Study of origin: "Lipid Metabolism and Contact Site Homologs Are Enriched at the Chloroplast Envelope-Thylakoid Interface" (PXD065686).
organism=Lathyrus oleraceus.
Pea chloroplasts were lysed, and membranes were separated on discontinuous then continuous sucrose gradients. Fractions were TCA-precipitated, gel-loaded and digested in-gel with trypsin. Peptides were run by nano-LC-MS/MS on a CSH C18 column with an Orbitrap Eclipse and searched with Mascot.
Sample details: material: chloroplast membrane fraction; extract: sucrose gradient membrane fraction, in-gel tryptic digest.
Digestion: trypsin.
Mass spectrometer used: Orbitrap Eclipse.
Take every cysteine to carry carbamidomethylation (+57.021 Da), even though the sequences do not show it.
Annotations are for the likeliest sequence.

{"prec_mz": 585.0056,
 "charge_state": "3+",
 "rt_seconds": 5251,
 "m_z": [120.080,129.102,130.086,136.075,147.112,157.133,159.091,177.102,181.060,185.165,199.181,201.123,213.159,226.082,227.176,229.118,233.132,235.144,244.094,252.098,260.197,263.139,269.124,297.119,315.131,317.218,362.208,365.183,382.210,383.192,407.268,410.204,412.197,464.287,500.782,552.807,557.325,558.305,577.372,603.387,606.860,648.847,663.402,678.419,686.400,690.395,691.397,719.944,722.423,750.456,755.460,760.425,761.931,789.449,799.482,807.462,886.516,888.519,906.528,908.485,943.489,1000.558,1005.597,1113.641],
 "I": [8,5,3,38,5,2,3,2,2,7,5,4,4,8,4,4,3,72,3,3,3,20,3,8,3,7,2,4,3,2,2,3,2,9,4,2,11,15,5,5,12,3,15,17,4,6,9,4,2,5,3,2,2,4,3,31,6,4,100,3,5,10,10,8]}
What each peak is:
147.112  y1 +K
558.305  y4 +PWQ
686.400  y5 +K
799.482  y6 +L
886.516  y7 +S
1000.558  y8 +N
500.782  y8++
1113.641  y9 +L
557.325  y9++
606.860  y10++ +V
663.402  y11++ +L
719.944  y12++ +L
755.460  y13++ +A
244.094  b2 +EN
315.131  b3 +A
129.102  y1-H2O
130.086  y1-NH3
226.082  b2-H2O
297.119  b3-H2O
410.204  b4-H2O
412.197  int PWQ
159.091  immonium W
Rank 1: ENALLVLNSLKPWQK - very high
PTMs: none
Calculated mass: 1751.9934 Da
Error: +0.9 ppm
Intensity explained: 24%
Bond coverage: 11 of 14
Precursor neutral mass: 1751.995 Da
Probably mixed in: YVVETLFGLK [z=2] - y2 260.197, b2 263.139, y3 317.218, b3 362.208, y4 464.287, y5 577.372, y6 678.419, y7 807.462, y8 906.528, y9 1005.597